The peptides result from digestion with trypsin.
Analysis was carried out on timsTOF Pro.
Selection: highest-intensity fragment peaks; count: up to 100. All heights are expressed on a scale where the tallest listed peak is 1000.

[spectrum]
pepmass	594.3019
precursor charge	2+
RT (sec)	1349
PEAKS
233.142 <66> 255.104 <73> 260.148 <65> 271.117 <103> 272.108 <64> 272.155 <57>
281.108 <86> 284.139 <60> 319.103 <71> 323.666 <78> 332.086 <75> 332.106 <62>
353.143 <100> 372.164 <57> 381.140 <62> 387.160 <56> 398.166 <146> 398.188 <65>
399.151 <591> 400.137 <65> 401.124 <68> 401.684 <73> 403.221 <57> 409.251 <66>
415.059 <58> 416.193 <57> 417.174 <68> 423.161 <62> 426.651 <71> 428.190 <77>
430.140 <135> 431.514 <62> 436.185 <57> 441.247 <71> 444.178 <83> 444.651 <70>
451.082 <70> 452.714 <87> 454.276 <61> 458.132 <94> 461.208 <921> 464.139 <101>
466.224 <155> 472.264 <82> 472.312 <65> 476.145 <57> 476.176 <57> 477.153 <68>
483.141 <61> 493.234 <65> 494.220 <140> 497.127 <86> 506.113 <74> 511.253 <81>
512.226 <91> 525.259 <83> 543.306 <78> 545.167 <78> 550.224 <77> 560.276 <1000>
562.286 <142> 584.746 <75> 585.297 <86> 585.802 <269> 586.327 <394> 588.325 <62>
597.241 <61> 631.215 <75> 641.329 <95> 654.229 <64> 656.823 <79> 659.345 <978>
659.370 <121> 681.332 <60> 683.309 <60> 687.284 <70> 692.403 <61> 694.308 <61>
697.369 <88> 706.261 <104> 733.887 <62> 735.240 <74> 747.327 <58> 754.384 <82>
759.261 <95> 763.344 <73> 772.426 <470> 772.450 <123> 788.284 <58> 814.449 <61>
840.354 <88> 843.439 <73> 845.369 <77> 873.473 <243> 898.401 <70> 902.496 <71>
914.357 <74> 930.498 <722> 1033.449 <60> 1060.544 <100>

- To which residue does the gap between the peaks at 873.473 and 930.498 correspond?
  Gap 57.025: glycine (G), residue mass 57.021.

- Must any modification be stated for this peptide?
  None.

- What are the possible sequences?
  QEGTLVVGGDGR
Confidence in the match: confident

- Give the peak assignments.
  m/z 387.16: y4-NH3
m/z 398.17: b4-H2O
m/z 399.15: b4-NH3
m/z 444.18: y5-NH3
m/z 461.21: y5
m/z 511.25: b5-H2O
m/z 560.28: y6
m/z 585.30: precursor-H2O²⁺
m/z 641.33: y7-H2O
m/z 659.35: y7
m/z 772.43: y8
m/z 873.47: y9
m/z 930.50: y10

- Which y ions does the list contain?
  y5, y6, y7, y8, y9 and y10.

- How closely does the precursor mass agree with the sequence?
  Calc. m/z 594.3044, error -4.2 ppm.

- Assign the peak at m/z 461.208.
  Identity of m/z 461.208: y5 - the last 5 residues (GGDGR), charge 1+.